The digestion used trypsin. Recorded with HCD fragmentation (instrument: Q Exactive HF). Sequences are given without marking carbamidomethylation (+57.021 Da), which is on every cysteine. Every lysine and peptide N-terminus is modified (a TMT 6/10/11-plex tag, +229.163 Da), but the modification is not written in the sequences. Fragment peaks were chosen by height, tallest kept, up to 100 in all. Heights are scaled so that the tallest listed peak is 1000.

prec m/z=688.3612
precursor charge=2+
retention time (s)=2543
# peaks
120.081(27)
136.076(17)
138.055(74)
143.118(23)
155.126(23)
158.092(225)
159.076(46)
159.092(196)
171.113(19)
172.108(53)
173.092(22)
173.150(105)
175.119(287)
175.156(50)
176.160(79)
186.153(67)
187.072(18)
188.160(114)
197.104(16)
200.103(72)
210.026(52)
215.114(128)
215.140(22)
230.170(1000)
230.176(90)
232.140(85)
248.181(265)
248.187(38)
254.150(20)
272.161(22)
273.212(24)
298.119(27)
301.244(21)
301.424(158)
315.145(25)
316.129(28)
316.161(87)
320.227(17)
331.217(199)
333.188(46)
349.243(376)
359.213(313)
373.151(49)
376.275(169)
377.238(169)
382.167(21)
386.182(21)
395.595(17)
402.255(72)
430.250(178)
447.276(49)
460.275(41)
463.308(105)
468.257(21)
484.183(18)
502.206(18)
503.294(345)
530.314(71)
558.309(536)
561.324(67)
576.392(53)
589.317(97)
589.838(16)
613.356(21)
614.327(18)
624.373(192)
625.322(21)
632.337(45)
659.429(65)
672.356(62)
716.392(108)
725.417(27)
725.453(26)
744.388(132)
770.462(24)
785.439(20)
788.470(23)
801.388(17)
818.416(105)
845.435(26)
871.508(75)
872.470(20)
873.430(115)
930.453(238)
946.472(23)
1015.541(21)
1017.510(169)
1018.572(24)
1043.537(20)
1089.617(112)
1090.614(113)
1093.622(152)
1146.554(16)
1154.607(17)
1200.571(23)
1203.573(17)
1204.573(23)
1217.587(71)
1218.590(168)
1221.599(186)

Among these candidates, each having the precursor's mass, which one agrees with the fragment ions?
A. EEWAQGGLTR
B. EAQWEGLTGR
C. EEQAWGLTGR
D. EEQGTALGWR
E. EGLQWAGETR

Select B (EAQWEGLTGR). Count the b and y ions that match: 6 for A, 15 for B, 9 for C, 5 for D and 3 for E.

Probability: 99%
Peak identities: {"y1-NH3": 158.092, "immonium W": 159.092, "y1": 175.119, "y2-NH3": 215.114, "tag ion": 230.170, "y2": 232.140, "internal GLT-H2O": 254.150, "internal GLT": 272.161, "y3-NH3": 316.161, "a1": 331.217, "y3": 333.188, "b1": 359.213, "internal WEG": 373.151, "internal AQW": 386.182, "a2": 402.255, "b2": 430.250, "y5": 503.294, "a3": 530.314, "b3": 558.309, "y6-H2O": 614.327, "y6": 632.337, "a4": 716.392, "b4": 744.388, "y7-NH3": 801.388, "y7": 818.416, "a5": 845.435, "b5": 873.430, "b6": 930.453, "y8": 946.472, "a7": 1015.541, "y9": 1017.510, "b7": 1043.537}